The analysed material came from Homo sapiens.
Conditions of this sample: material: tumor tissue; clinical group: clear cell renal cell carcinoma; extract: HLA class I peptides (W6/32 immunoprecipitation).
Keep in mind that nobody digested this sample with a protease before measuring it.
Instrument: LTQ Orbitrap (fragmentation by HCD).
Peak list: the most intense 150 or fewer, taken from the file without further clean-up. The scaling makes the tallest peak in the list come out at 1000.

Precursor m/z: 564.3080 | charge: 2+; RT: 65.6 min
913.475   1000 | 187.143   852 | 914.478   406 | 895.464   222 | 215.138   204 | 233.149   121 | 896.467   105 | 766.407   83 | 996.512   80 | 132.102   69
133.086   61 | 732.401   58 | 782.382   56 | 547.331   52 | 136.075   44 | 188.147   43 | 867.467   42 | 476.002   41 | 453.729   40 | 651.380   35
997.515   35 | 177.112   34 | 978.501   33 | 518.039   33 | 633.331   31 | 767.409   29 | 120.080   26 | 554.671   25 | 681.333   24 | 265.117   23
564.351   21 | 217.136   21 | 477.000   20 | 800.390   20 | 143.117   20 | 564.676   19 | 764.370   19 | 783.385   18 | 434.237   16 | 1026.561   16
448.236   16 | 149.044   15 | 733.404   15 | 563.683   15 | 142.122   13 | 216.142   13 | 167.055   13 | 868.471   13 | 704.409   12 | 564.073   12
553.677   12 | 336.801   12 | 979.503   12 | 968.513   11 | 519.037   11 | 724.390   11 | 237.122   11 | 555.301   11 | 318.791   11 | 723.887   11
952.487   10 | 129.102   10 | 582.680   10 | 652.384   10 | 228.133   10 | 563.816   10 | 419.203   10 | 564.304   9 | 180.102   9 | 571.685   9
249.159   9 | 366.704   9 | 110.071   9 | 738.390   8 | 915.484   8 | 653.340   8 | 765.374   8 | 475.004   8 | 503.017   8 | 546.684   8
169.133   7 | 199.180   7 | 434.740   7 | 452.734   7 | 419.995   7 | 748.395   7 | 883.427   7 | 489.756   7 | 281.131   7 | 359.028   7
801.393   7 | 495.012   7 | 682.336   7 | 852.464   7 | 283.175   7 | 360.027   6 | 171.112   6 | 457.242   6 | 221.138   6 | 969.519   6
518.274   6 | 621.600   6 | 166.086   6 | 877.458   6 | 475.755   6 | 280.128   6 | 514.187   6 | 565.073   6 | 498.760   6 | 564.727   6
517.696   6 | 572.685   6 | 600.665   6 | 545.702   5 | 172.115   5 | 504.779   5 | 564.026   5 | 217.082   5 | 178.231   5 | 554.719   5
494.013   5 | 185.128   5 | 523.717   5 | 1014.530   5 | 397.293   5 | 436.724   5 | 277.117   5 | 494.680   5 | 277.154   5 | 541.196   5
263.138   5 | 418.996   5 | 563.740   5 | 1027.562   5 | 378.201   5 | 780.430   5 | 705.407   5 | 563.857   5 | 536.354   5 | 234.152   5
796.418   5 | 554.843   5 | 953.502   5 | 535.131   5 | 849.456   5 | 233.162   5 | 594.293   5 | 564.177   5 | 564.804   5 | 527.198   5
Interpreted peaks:
y1 132.102
y2 233.149
y5 651.380
y6 766.407
y7 913.475
y7^2 457.242
y8 1026.561
b2 215.138
b5 633.331
b6 732.401
b6^2 366.704
b7 895.464
b7^2 448.236
b8 996.512
b8^2 498.760
y3-H2O 378.201
y6-H2O 748.395
y8-H2O^2 504.779
b7-H2O 877.458
b8-H2O 978.501
b8-H2O^2 489.756
a2 187.143
a6 704.409
a7 867.467
a8 968.513
precursor-H2O^2 555.301
precursor^2 564.304
int. YT-CO 237.122
int. VY 263.138
int. YT 265.117
int. FDR 419.203
int. FDRV 518.274
immonium F 120.080
immonium Y 136.075
a2 13C 188.147
b2 13C 216.142
y2 13C 234.152
y5 13C 652.384
a6 13C 705.407
b6 13C 733.404
y6 13C 767.409
a7 13C 868.471
b7 13C 896.467
y7 13C 914.478
y7 13C2 915.484
a8 13C 969.519
b8-H2O 13C 979.503
b8 13C 997.515
y8 13C 1027.562
ID: TIFDRVYTI
Est. probability: 0.99
Modifications: none
Mass error: -0.7 ppm
Share of listed intensity explained: 77%
Bonds covered: 8 of 8
Protein: Vascular endothelial growth factor receptor 2 (KDR, P35968)
Position in protein: 1076-1084
Protein's organism: Homo sapiens
Observed mass: 1126.601 Da
Residues the ladder does not order: none